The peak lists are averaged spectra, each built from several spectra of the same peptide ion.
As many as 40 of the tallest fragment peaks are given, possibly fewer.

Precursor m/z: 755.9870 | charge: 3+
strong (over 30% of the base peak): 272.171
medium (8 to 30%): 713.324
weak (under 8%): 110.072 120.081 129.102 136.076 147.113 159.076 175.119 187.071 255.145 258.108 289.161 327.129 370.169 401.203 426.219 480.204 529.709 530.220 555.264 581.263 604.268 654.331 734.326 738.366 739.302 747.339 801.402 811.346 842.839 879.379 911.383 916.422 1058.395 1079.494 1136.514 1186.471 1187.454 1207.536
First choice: DAASVHGESGM[Oxidation]AGYDFVEHN[Deamidated]R
Reliability: 0.90
Modifications: oxidation on M11 and deamidation on N20; Formula: C94H136N28O36S; Calculated monoisotopic mass: 2264.9393 Da; Backbone bonds with an ion: 7 of 20; From protein: Non-specific ribonucleoside hydrolase RihC (rihC, P22564); Organism: Escherichia coli; Order not shown by the fragments: D1-A2, S4-H6, G7-G10, A12-G13, Y14-N20
Assigned peaks:
136.076 → Y immonium
175.119 → y1+
911.383 → b10+
187.071 → b2+
110.072 → H immonium
120.081 → F immonium
159.076 → a2+
327.129 → b4-H2O+
258.108 → b3+
581.263 → b6+
1186.471 → b13+
530.220 → b11++ isotope
529.709 → b11++
1058.395 → b11+

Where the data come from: Material from Escherichia coli was analysed. Spectra were acquired by HCD fragmentation.